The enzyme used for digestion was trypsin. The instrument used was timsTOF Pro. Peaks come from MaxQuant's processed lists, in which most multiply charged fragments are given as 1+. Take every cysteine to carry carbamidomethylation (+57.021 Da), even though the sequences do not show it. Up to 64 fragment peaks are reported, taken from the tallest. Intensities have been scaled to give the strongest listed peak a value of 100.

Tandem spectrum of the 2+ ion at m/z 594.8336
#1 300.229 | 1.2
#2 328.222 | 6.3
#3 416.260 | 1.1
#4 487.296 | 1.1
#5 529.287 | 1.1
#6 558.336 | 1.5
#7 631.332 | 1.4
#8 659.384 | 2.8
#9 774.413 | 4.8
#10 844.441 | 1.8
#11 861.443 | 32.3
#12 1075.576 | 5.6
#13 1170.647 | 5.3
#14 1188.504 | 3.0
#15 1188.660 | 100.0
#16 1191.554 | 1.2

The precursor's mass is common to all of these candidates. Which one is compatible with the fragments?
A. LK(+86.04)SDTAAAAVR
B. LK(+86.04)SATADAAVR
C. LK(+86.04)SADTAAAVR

Candidate A, LK(+86.04)SDTAAAAVR. Counting the matched b and y ions gives 10 for A, 6 for B and 7 for C.

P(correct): 90%
Fragment assignments: 300.229: a(2), 328.222: b(2), 416.260: y(4), 487.296: y(5), 529.287: y(10)-H2O^2+, 558.336: y(6), 631.332: b(5), 659.384: y(7), 774.413: y(8), 844.441: b(8), 861.443: y(9), 1075.576: y(10), 1188.660: precursor